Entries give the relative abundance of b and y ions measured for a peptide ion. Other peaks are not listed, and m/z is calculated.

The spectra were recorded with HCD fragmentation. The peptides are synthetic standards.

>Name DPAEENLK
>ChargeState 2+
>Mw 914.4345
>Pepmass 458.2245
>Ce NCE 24
ProductMz	Height	annotation
147.11	0.47	y1
213.09	0.49	b2
260.20	0.22	y2
284.12	0.21	b3
400.71	1.00	y7(2+)
413.17	0.10	b4
503.28	0.15	y4
632.33	0.37	y5
703.36	0.82	y6

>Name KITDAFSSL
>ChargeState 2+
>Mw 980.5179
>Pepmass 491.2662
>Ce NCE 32
ProductMz	Height	annotation
132.10	0.91	y1
219.13	1.00	y2
242.19	0.06	b2
306.17	0.08	y3
338.69	0.01	b6(2+)
343.23	0.08	b3
382.20	0.02	b7(2+)
453.23	0.02	y4
458.26	0.17	b4
529.30	0.60	b5
676.37	0.42	b6
763.40	0.25	b7
850.43	0.19	b8

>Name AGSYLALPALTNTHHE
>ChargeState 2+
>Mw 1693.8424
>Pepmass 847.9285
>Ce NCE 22
ProductMz	Height	annotation
148.06	0.02	y1
379.16	0.03	b4
492.25	0.08	b5
563.28	0.21	b6
566.79	0.02	y10(2+)
602.31	0.03	y11(2+)
637.27	0.02	y5
658.85	0.03	y12(2+)
676.37	0.36	b7
738.32	0.03	y6
740.38	0.01	y13(2+)
773.42	0.02	b8
774.40	0.05	b15(2+)
783.90	0.04	y14(2+)
844.46	0.01	b9
851.40	0.02	y7
922.44	0.03	y8
957.54	0.01	b10
1019.49	1.00	y9
1132.57	0.17	y10
1203.61	0.16	y11
1316.70	0.03	y12

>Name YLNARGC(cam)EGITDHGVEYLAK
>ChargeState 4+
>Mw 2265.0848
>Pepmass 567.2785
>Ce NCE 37
ProductMz	Height	annotation
147.11	1.00	y1
218.15	0.86	y2
277.15	0.26	b2
331.23	0.19	y3
458.75	0.43	y8(2+)
494.30	0.13	y4
516.26	0.12	y9(2+)
531.25	0.03	y14(3+)
566.79	0.16	y10(2+)
623.34	0.15	y5
625.97	0.06	y17(3+)
651.84	0.10	y12(2+)
663.99	0.39	y18(3+)
675.81	0.06	b12(2+)
701.68	0.22	y19(3+)
722.41	0.07	y6
772.85	0.05	b14(2+)
779.43	0.48	y7
796.37	0.06	y14(2+)
822.38	0.08	b15(2+)
886.90	0.45	b16(2+)
916.49	0.13	y8
1031.52	0.11	y9
1132.56	0.09	y10

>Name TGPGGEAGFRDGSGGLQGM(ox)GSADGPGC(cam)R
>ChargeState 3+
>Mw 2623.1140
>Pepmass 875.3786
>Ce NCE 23
ProductMz	Height	annotation
159.08	0.02	b2
175.12	0.02	y1
256.13	0.01	b3
313.15	0.05	b4
335.15	0.01	y2
370.17	0.02	b5
392.17	0.01	y3
489.22	0.05	y4
499.21	0.06	b6
512.20	0.02	y10(2+)
523.24	0.01	b11(2+)
540.71	0.05	y11(2+)
546.25	0.21	y5
570.25	0.04	b7
604.74	0.07	y12(2+)
627.27	0.01	b8
652.29	0.03	b15(2+)
661.27	0.10	y6
661.28	0.10	y13(2+)
689.80	0.01	y14(2+)
708.83	0.07	b16(2+)
718.31	0.03	y15(2+)
732.31	0.07	y7
761.82	0.01	y16(2+)
772.86	0.14	b17(2+)
774.34	0.02	b9
790.33	0.03	y17(2+)
801.37	0.09	b18(2+)
819.34	0.04	y8
847.85	0.01	y18(2+)
874.89	0.07	b19(2+)
876.36	1.00	y9
903.40	0.02	b20(2+)
925.90	0.04	y19(2+)
930.44	0.02	b10
946.91	0.02	b21(2+)
982.43	0.02	b22(2+)
999.43	0.03	y20(2+)
1023.40	0.03	y10
1027.94	0.11	y21(2+)
1039.95	0.07	b23(2+)
1045.47	0.02	b11
1063.46	0.12	y22(2+)
1080.42	0.14	y11
1127.98	0.03	y23(2+)
1156.49	0.05	y24(2+)
1185.00	0.04	y25(2+)
1189.52	0.01	b13
1208.48	0.04	y12
1233.53	0.02	y26(2+)
1246.54	0.01	b14
1303.57	0.01	b15
1416.65	0.04	b16
1544.71	0.02	b17

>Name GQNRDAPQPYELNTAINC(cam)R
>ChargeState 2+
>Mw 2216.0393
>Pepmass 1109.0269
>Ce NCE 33
ProductMz	Height	annotation
175.12	0.16	y1
186.09	0.04	b2
335.15	0.10	y2
449.19	0.13	y3
456.23	0.15	b4
562.28	0.07	y4
571.26	1.00	b5
633.31	0.10	y5
642.30	0.21	b6
675.83	0.03	y11(2+)
734.36	0.06	y6
848.40	0.10	y7
867.41	0.36	b8
959.47	0.04	y16(2+)
961.49	0.29	y8
1016.49	0.07	y17(2+)
1080.52	0.03	y18(2+)
1090.53	0.09	y9
1127.52	0.06	b10
1256.57	0.27	b11
1350.65	0.27	y11
1369.65	0.07	b12
1575.76	0.16	y13
1646.80	0.25	y14

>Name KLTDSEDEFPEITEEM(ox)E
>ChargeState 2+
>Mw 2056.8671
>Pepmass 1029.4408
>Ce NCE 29
ProductMz	Height	annotation
148.06	0.08	y1
242.19	0.03	b2
295.10	1.00	y2
343.23	0.04	b3
424.14	0.34	y3
458.26	0.11	b4
545.29	0.04	b5
553.18	0.07	y4
581.77	0.02	b10(2+)
646.29	0.06	b11(2+)
654.23	0.37	y5
674.34	0.11	b6
702.83	0.03	b12(2+)
753.35	0.06	b13(2+)
767.31	0.12	y6
789.36	0.19	b7
817.88	0.04	b14(2+)
882.40	0.05	b15(2+)
896.36	0.01	y7
918.41	0.34	b8
993.41	0.57	y8
1065.47	0.96	b9
1140.48	0.09	y9
1162.53	0.03	b10
1291.57	0.19	b11
1404.65	0.17	b12
1505.70	0.04	b13

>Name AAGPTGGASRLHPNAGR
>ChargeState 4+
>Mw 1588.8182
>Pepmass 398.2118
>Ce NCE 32
ProductMz	Height	annotation
143.08	0.20	b2
175.12	0.19	y1
200.10	0.04	b3
232.14	0.05	y2
257.64	0.31	y5(2+)
303.18	0.06	y3
398.21	0.32	y12(3+)
417.22	0.11	y4
431.90	0.13	y13(3+)
464.25	0.15	y14(3+)
483.26	0.14	y15(3+)
504.28	0.07	y9(2+)
514.27	0.28	y5
538.78	0.05	b12(2+)
539.80	0.07	y10(2+)
568.31	0.27	y11(2+)
596.82	1.00	y12(2+)
647.34	0.93	y13(2+)
651.33	0.06	y6
695.87	0.02	y14(2+)
764.42	0.02	y7

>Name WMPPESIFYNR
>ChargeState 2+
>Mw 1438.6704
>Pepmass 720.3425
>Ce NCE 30
ProductMz	Height	annotation
175.12	0.01	y1
318.13	0.03	b2
452.23	0.01	y3
513.26	0.15	y8(2+)
561.78	1.00	y9(2+)
599.29	0.04	y4
712.38	0.01	y5
799.41	0.07	y6
928.45	0.04	y7
1025.51	0.14	y8
1122.56	0.21	y9
1253.60	0.01	y10

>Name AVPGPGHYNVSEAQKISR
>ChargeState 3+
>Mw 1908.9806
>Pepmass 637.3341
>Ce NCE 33
ProductMz	Height	annotation
171.11	0.27	b2
175.12	0.21	y1
252.17	0.05	y4(2+)
262.15	0.17	y2
351.72	0.14	y6(2+)
375.24	0.33	y3
416.24	0.04	y7(2+)
447.22	0.06	b9(2+)
459.75	0.11	y8(2+)
503.33	0.42	y4
509.29	0.05	y9(2+)
566.31	0.08	y10(2+)
631.39	0.29	y5
640.31	0.03	b13(2+)
647.84	0.14	y11(2+)
702.43	0.35	y6
716.37	0.26	y12(2+)
744.88	0.15	y13(2+)
793.41	0.44	y14(2+)
821.92	0.41	y15(2+)
831.47	0.24	y7
870.44	1.00	y16(2+)
918.50	0.51	y8
1017.57	0.12	y9
1131.61	0.22	y10
1294.68	0.19	y11
1431.73	0.04	y12

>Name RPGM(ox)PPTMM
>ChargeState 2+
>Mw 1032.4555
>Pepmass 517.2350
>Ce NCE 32
ProductMz	Height	annotation
150.06	0.72	y1
229.61	0.09	b4(2+)
254.16	0.15	b2
281.10	0.35	y2
311.18	0.09	b3
326.67	0.05	b6(2+)
377.19	0.25	b7(2+)
442.71	0.30	b8(2+)
458.22	1.00	b4
479.20	0.07	y4
555.27	0.06	b5
576.25	0.41	y5
753.37	0.74	b7
884.41	0.50	b8

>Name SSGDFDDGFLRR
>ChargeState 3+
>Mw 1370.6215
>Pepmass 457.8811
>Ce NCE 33
ProductMz	Height	annotation
175.07	0.20	b2
175.12	0.27	y1
296.19	0.02	y4(2+)
324.70	0.79	y5(2+)
382.21	0.40	y6(2+)
439.73	0.15	y7(2+)
513.26	0.58	y8(2+)
570.78	0.21	y9(2+)
599.29	1.00	y10(2+)
642.80	0.33	y11(2+)

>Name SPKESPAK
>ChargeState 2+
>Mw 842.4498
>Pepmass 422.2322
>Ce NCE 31
ProductMz	Height	annotation
147.11	0.63	y1
185.09	0.21	b2
218.15	0.07	y2
313.19	0.07	b3
313.66	0.05	b6(2+)
315.20	0.21	y3
330.19	0.34	y6(2+)
378.72	1.00	y7(2+)
402.23	0.18	y4
442.23	0.14	b4
529.26	0.26	b5
531.28	0.34	y5
659.37	0.51	y6
697.35	0.24	b7
756.43	0.06	y7

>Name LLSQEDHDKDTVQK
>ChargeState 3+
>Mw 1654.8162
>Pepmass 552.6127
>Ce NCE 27
ProductMz	Height	annotation
147.11	0.01	y1
227.18	0.11	b2
275.17	0.01	y2
314.21	0.01	b3
359.71	0.01	y6(2+)
374.24	0.01	y3
417.22	0.01	y7(2+)
442.27	0.01	b4
475.29	0.02	y4
485.75	0.02	y8(2+)
543.26	0.01	y9(2+)
590.31	0.01	y5
607.79	0.03	y10(2+)
641.80	0.01	b11(2+)
671.82	0.03	y11(2+)
686.34	0.01	b6
691.33	0.01	b12(2+)
715.33	1.00	y12(2+)
718.41	0.01	y6
755.36	0.01	b13(2+)
771.87	0.18	y13(2+)
833.44	0.01	y7
938.42	0.01	b8
970.50	0.01	y8
1214.56	0.01	y10